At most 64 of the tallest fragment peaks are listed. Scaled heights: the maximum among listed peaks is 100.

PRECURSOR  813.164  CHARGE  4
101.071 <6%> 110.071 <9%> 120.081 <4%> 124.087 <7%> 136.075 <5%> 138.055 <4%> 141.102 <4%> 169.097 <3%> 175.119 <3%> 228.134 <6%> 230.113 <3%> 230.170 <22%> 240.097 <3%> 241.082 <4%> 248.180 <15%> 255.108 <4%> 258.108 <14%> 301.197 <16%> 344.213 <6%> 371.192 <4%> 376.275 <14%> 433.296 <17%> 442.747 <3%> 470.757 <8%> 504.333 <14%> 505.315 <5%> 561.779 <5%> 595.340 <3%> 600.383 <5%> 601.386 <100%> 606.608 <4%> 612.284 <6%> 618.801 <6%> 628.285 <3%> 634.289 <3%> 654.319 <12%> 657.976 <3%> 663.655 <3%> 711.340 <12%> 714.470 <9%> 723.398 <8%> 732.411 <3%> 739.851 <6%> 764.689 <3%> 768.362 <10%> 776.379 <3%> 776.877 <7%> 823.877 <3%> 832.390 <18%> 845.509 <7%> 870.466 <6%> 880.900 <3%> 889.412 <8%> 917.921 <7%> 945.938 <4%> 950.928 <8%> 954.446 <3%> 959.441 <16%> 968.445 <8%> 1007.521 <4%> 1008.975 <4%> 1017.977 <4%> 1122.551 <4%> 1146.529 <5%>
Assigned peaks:
Q immonium	101.07
H immonium	110.07
F immonium	120.08
int. PA-CO	141.10
int. PA	169.10
int. VQ	228.13
int. QE-CO	230.11
cleaved tag	230.17
int. QE-H2O	240.10
int. QE	258.11
y4^2	301.20
b2	344.21
int. QEI	371.19
y1	376.28
y2	433.30
y3	504.33
b9^2	561.78
b5	595.34
y4	601.39
b10^2	618.80
b11^2	654.32
b12^2	711.34
y5	714.47
b6	723.40
b13^2	739.85
b14^2	768.36
b15-NH3^2	823.88
b15^2	832.39
y6	845.51
b7	870.47
b16-NH3^2	880.90
b16^2	889.41
b17^2	917.92
b18-H2O^2	959.44
b18^2	968.45
b8	1007.52
b19-H2O^2	1008.98
b19^2	1017.98
b9	1122.55
b21^2	1146.53
Matches:
1. (+229.16)-GGPPGQFHDNANGGQNGTVQEIMIPAGK(+229.16) | 0.99
Mods: a TMT 6/10/11-plex tag on the N-terminus and a TMT 6/10/11-plex tag on K28
Molecular formula: C134[13C]8H223N39[15N]2O44S
Explained intensity: 78%
Bond coverage: 23 of 27
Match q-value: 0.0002
Organism: Mus musculus
Measured neutral mass: 3248.627 Da
Stretches of unproven order: G1-G2, P3-G5, Q20-E21

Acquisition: Taxonomy: Mus musculus. Experimental condition: material: primary lung fibroblasts; tmt channels: control, hypoosmotic, hyperosmotic, low temperature, high temperature (duplicates) mixed in one run. Digested with trypsin. Tandem mass spectra were obtained on Q Exactive by means of HCD fragmentation.